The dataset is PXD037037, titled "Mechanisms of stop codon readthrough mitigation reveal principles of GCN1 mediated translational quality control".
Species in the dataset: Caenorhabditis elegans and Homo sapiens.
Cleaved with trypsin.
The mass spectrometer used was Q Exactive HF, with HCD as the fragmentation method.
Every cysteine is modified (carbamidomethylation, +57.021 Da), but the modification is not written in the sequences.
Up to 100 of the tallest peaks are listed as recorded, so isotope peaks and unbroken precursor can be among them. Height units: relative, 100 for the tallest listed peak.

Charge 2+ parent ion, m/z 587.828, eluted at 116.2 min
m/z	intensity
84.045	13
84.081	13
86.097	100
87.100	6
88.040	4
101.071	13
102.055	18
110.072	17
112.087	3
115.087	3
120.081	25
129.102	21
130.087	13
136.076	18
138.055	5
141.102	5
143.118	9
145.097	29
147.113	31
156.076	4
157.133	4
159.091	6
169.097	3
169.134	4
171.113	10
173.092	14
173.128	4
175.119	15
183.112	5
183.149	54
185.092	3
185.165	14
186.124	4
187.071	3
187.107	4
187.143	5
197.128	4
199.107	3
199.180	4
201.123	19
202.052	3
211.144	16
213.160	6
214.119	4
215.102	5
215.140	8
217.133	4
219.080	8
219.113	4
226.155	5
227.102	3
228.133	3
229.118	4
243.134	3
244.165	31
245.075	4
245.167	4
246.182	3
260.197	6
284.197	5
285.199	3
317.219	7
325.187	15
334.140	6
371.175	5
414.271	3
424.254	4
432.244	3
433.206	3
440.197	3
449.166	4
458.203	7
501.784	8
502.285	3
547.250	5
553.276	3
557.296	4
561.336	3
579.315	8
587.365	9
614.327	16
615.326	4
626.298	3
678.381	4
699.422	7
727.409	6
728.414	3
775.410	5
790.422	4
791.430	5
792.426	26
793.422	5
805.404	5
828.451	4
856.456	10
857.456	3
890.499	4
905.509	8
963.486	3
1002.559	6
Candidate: TAPINVFDAVK
ID confidence: high
Close rivals: none
Formula: C54H87N13O16
Intensity explained: 40%
Cleavages seen: 9 of 10
Species: Caenorhabditis elegans
Precursor neutral mass: 1173.641 Da
Fragment annotation:
Imm-K-NH3	84.081
Imm-L/I	86.097
Imm-L/I iso1	87.100
Imm-D	88.040
Imm-F	120.081
y1-H2O	129.102
y1-NH3	130.087
a2	145.097
y1	147.113
b2	173.092
y2	246.182
y3	317.219
PIN internal	325.187
FDA internal	334.140
PINV internal	424.254
y4	432.244
VFDA internal	433.206
y9 2+	501.784
y9 2+ iso1	502.285
y5	579.315
y6	678.381
y7	792.426
y8	905.509
y9	1002.559